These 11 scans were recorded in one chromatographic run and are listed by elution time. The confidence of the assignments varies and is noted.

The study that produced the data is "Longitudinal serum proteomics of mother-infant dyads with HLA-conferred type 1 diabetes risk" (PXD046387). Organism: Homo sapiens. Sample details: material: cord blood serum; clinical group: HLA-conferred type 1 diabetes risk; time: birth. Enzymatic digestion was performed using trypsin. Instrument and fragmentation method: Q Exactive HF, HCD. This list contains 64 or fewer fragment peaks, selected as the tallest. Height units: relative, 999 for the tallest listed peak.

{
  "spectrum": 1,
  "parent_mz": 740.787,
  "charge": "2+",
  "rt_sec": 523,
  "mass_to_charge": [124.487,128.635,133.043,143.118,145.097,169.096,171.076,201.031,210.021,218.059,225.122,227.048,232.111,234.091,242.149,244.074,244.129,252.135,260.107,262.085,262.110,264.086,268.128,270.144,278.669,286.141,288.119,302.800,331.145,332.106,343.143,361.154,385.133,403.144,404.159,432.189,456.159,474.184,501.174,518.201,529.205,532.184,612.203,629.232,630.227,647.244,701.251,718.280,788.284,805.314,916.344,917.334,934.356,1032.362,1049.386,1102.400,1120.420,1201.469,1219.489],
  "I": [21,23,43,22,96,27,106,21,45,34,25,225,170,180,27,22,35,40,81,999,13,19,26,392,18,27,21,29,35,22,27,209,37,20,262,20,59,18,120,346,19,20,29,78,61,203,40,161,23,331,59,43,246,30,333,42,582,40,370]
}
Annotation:
mz,ion
262.085,b2
1120.420,y10
1219.489,y11
518.201,y4
1049.386,y9
805.314,y7
404.159,y3
934.356,y8
361.154,b3
647.244,y5
234.091,a2
232.111,internal C[+57.0215]V-CO
718.280,y6
501.174,y4-NH3
260.107,internal C[+57.0215]V
629.232,y5-H2O
916.344,y8-H2O
917.334,y8-NH3
133.043,Imm-C(cam)
1102.400,y10-H2O
1201.469,y11-H2O
701.251,y6-NH3
331.145,internal C[+57.0215]VA
244.129,y2
1032.362,y9-NH3
343.143,b3-H2O
286.141,internal VAD
788.284,y7-NH3
244.074,b2-H2O
332.106,internal DES
288.119,internal ESA
403.144,internal ADES
432.189,b4
529.205,b5-H2O
Match: TC[+57.0215]VADESAENC[+57.0215]D[-18.0106]K
How sure: good, 90%

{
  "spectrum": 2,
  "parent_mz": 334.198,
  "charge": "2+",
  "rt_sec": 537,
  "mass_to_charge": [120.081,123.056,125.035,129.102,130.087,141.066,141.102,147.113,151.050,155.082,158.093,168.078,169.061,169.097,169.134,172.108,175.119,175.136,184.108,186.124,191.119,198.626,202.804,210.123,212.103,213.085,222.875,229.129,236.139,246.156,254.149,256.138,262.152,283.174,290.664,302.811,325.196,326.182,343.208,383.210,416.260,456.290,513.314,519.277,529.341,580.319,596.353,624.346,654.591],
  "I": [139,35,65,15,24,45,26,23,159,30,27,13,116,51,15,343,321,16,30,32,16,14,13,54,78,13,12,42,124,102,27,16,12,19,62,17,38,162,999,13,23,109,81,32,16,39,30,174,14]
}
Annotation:
mz,ion
343.208,y3
175.119,y1
326.182,y3-NH3
236.139,internal T[-18.0106]GI-H2O
456.290,y4
246.156,y2
513.314,y5
212.103,b3
169.097,internal PA
141.066,internal T[-18.0106]G
229.129,y2-NH3
325.196,precursor-H2O²⁺
123.056,internal T[-18.0106]G-H2O
184.108,a3
596.353,y6
155.082,b2
254.149,internal T[-18.0106]GI
158.093,y1-NH3
141.102,internal PA-CO
Match: AT[-18.0106]GIPAR
How sure: good, 90%

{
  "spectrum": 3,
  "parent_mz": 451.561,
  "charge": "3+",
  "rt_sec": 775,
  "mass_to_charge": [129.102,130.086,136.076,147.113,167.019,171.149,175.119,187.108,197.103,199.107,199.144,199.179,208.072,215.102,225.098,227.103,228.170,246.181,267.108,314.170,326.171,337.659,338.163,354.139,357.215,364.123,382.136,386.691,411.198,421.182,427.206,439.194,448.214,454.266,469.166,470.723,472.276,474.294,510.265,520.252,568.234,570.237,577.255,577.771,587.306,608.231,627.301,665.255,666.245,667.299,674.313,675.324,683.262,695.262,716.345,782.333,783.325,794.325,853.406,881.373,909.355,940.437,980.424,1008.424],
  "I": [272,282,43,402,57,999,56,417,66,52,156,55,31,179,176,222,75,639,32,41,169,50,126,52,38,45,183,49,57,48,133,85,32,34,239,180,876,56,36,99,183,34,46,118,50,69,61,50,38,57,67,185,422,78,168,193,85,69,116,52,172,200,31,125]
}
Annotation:
mz,ion
171.149,a2
472.276,y4
246.181,y2
187.108,internal VS
147.113,y1
130.086,y1-NH3
129.102,y1-H2O
469.166,internal SHED
227.103,internal PE
940.437,y8
382.136,internal HED
470.723,y8²⁺
215.102,internal VD
225.098,internal SH
326.171,internal PEV
716.345,y6
199.144,b2
427.206,y7²⁺
577.771,y10²⁺
853.406,y7
520.252,y9²⁺
439.194,internal DVSH
228.170,y2-H2O
197.103,internal SH-CO
627.301,y11²⁺
354.139,internal SHE
199.107,internal PE-CO
587.306,y5
364.123,internal HED-H2O
314.170,b3
357.215,y3-H2O
454.266,y4-H2O
267.108,internal HE
Match: VVDVSHEDPEVK
How sure: firm, 99%

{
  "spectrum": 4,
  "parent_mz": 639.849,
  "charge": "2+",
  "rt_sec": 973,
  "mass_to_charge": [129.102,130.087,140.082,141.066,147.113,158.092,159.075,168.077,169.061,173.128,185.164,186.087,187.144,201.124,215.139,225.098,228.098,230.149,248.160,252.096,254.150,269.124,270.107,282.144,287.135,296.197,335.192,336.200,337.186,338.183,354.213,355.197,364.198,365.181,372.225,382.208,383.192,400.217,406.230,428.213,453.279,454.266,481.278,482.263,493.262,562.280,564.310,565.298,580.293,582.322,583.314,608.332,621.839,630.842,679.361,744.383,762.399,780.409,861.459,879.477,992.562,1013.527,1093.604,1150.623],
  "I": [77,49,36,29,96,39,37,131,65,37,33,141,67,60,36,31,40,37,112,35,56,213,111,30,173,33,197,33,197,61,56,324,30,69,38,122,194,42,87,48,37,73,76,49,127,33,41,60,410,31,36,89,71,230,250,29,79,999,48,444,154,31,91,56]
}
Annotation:
mz,ion
780.409,y8
879.477,y9
580.293,y6
679.361,y7
630.842,precursor-H2O²⁺
269.124,b3-H2O
335.192,y3
383.192,b4-NH3
287.135,b3
992.562,y10
186.087,b2
168.077,b2-H2O
493.262,y5
382.208,b4-H2O
248.160,y2
270.107,b3-NH3
147.113,y1
1093.604,y11
406.230,y4
762.399,y8-H2O
129.102,y1-H2O
481.278,b5-H2O
187.144,internal TL-CO
169.061,b2-NH3
201.124,internal VT
1150.623,y12
482.263,b5-NH3
130.087,y1-NH3
861.459,y9-H2O
400.217,b4
158.092,a2
372.225,a4
173.128,internal VT-CO
230.149,y2-H2O
159.075,internal GT
215.139,internal TL
583.314,b6-NH3
562.280,y6-H2O
582.322,b6-H2O
1013.527,b11-H2O
141.066,internal GT-H2O
Match: QGTLVTVSSASTK
How sure: firm, 99%

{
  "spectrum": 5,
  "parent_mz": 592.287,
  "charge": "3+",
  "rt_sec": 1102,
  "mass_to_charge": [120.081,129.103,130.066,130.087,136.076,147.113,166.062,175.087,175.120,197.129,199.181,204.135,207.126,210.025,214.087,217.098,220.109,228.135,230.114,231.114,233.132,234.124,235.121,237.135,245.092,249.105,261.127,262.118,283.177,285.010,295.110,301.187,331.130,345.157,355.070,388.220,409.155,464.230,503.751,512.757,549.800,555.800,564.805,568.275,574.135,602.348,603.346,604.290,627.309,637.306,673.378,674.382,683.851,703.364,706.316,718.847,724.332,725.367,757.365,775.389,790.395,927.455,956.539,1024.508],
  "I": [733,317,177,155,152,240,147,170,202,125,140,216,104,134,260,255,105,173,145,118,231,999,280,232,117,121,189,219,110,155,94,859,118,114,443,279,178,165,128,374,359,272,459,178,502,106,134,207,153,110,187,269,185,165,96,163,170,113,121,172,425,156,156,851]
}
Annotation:
mz,ion
234.124,a2
301.187,y3
1024.508,y10
120.081,Imm-F
790.395,y8
512.757,y10²⁺
129.103,y1-H2O
235.121,internal PH
388.220,y4
147.113,y1
233.132,internal M[+15.9949]L-CO
262.118,b2
204.135,y2
604.290,y6
261.127,internal M[+15.9949]L
683.851,y13²⁺
409.155,b3
568.275,y11-NH3²⁺
464.230,y9²⁺
703.364,y7
927.455,y9
130.087,y1-NH3
627.309,y12²⁺
230.114,internal TQ
503.751,y10-H2O²⁺
757.365,y14²⁺
245.092,b2-NH3
345.157,b3-CH4SO
725.367,y14-CH4SO²⁺
283.177,y3-H2O
207.126,internal PH-CO
295.110,internal FM[+15.9949]
Match: NFM[+15.9949]LTQPHSVSESPGK
How sure: firm, 99%

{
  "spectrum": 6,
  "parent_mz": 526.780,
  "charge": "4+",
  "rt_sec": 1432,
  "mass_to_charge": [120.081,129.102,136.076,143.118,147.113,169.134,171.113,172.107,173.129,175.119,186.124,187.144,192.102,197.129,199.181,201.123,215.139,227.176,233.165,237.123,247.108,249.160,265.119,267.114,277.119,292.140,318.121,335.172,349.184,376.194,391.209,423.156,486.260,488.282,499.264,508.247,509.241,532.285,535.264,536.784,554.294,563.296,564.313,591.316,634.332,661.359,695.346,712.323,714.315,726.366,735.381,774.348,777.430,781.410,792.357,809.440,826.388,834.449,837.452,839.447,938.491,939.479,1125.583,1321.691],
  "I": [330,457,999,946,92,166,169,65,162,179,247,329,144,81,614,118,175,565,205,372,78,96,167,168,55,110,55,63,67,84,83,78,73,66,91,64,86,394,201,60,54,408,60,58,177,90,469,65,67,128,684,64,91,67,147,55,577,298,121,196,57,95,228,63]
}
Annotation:
mz,ion
136.076,Imm-Y
143.118,a2
735.381,y6
563.296,y10²⁺
834.449,y7
1125.583,y10
535.264,y4
175.119,y1
634.332,y5
171.113,b2
292.140,internal PGH
661.359,y12²⁺
391.209,internal VPGH
486.260,y8²⁺
349.184,internal YGK
318.121,y2-NH3
554.294,y10-H2O²⁺
Match: GLYTYGKPVPGHVTVSIC[+57.0215]R
How sure: firm, 99%

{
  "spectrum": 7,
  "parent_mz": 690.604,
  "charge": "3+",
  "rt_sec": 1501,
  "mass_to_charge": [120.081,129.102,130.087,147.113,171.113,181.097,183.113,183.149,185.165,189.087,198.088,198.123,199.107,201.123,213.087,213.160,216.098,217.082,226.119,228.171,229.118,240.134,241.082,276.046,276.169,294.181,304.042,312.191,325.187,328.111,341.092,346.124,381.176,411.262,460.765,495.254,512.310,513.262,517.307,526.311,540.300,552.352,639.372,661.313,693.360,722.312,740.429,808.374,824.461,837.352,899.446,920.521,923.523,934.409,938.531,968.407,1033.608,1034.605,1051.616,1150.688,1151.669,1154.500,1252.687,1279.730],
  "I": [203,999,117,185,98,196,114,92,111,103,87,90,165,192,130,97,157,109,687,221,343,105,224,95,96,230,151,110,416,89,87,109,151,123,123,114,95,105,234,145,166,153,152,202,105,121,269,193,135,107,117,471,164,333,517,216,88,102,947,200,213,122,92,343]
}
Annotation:
mz,ion
129.102,y1-H2O
968.407,y8
120.081,Imm-F
661.313,y6
808.374,y7
147.113,y1
304.042,b2
130.087,y1-NH3
276.046,a2
Match: C[+39.9949]C[+57.0215]QGQEQEVC[+57.0215]FAEEGQK
How sure: tentative, 40%

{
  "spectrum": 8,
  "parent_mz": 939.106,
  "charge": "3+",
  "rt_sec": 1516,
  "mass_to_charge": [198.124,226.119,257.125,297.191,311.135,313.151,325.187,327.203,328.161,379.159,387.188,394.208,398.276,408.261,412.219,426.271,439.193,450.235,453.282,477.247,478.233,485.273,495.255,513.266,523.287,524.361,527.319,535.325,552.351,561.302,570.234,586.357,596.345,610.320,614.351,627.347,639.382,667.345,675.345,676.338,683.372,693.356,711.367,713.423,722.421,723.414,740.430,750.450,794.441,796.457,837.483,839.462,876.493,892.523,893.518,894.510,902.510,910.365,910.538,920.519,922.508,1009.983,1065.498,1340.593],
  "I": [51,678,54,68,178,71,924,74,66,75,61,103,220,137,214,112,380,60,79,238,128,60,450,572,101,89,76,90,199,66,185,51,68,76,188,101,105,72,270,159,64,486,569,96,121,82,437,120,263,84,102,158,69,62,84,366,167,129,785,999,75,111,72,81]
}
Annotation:
mz,ion
439.193,b4-NH3
570.234,b5-NH3
311.135,b3-NH3
910.365,y8
1009.983,y19²⁺
1340.593,y12
1065.498,y20²⁺
328.161,b3
Match: QAQQMVQ[-17.0265]PQSPVAVSQSKPGC[+57.0215]YDNGK
How sure: speculative, 30%

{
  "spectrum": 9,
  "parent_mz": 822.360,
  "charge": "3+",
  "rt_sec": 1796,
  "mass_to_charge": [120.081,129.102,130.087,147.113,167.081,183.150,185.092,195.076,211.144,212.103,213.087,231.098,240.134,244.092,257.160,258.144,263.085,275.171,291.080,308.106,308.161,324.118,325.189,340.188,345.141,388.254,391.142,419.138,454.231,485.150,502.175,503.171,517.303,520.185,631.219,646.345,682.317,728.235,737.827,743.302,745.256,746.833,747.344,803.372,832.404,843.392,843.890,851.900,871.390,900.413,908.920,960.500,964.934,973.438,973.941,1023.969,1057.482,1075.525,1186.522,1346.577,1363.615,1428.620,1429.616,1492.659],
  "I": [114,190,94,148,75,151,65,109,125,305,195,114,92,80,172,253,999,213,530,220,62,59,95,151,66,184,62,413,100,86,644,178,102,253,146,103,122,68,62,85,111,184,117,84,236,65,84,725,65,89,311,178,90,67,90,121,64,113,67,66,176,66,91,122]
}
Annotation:
mz,ion
263.085,a2
851.900,y14²⁺
502.175,b4-H2O
291.080,b2
419.138,b3
908.920,y15²⁺
212.103,internal NP
520.185,b4
258.144,y2-NH3
832.404,y7
275.171,y2
213.087,internal TE-H2O
129.102,y1-H2O
388.254,y3
746.833,y12²⁺
960.500,y8
1363.615,y11
257.160,y2-H2O
183.150,internal PL-CO
340.188,internal PLE
147.113,y1
631.219,b5-H2O
211.144,internal PL
1492.659,y12
682.317,y11²⁺
1023.969,y17²⁺
231.098,internal TE
120.081,Imm-F
1075.525,y9
745.256,b6-H2O
646.345,y5
517.303,y4
454.231,internal ENPL
325.189,internal NPL
130.087,y1-NH3
973.941,y16²⁺ 13C
964.934,y16-NH3²⁺
900.413,y15-NH3²⁺
743.302,internal PLEC[+57.0215]QD
803.372,y13²⁺
843.890,y14-NH3²⁺ 13C
244.092,internal EN
973.438,y16²⁺
345.141,internal TEN
1346.577,y11-NH3
843.392,y14-NH3²⁺
737.827,y12-H2O²⁺
391.142,a3
Match: C[+39.9949]FQTENPLEC[+57.0215]QDKGEEELQK
How sure: fair, 75%

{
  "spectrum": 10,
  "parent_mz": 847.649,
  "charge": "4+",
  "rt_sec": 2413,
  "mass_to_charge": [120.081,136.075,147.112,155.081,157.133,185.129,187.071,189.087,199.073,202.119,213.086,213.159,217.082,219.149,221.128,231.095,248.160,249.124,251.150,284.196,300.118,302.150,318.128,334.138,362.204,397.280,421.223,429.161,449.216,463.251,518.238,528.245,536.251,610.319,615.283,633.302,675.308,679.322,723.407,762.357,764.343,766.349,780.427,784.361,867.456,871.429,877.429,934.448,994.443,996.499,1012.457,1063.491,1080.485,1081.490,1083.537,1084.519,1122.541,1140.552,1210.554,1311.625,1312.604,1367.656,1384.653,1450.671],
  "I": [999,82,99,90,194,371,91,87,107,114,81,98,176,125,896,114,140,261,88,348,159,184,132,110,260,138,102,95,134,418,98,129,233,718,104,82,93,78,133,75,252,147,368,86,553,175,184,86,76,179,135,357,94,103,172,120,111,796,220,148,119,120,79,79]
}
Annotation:
mz,ion
120.081,Imm-F
221.128,a2
1140.552,y11
610.319,y5
867.456,y8
463.251,y4
780.427,y7
249.124,b2
362.204,y3
536.251,internal PGFFS
302.150,internal FPG
996.499,y9
217.082,internal SE
1083.537,y10
300.118,internal SET-H2O
766.349,b7-H2O
248.160,y2
1012.457,b9
449.216,internal FPGF
723.407,y6
318.128,internal SET
528.245,internal PMLGE
1367.656,y13-NH3
231.095,internal ET
1122.541,y11-H2O
334.138,internal GEF
199.073,internal SE-H2O
147.112,y1
187.071,internal GE
155.081,internal PG
189.087,internal SE-CO
784.361,b7
633.302,internal PGFFSP
213.086,internal ET-H2O
1384.653,y13
679.322,b6-H2O
994.443,b9-H2O
Match: TFPGFFSPMLGEFVSETESR[+0.9840]GSESGIFTNTK
How sure: good, 90%

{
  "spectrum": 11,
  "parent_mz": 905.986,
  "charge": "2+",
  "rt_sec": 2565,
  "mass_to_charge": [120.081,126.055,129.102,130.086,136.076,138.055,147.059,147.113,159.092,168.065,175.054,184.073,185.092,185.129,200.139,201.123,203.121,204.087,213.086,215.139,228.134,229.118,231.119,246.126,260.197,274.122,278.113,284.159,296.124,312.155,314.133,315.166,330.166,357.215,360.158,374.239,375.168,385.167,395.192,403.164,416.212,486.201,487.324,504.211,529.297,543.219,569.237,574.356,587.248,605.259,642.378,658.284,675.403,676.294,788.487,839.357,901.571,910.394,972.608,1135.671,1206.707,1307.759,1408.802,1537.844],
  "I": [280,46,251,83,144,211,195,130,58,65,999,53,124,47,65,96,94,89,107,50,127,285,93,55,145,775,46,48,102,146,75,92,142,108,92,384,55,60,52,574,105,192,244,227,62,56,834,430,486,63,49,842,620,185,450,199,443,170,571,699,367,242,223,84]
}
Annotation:
mz,ion
175.054,b1
658.284,b6-H2O
274.122,b2
1135.671,y10
675.403,y6
403.164,b3
972.608,y9
587.248,b5-H2O
788.487,y7
901.571,y8
574.356,y5
374.239,y3
1206.707,y11
229.118,internal VE
129.102,y1-H2O
487.324,y4
1307.759,y12
504.211,b4
1408.802,y13
839.357,b7
147.059,a1
486.201,b4-H2O
676.294,b6
910.394,b8
312.155,internal VET-H2O
260.197,y2
136.076,Imm-Y
330.166,internal VET
147.113,y1
228.134,internal LN
357.215,y3-NH3
416.212,internal TSLN
201.123,internal SL
315.166,internal SLN
1537.844,y14
130.086,y1-NH3
200.139,internal LN-CO
605.259,b5
246.126,a2
375.168,a3
215.139,internal LT
185.129,internal AL
Match: [+43.0058]-MVETTAYALLTSLNLK
How sure: good, 90%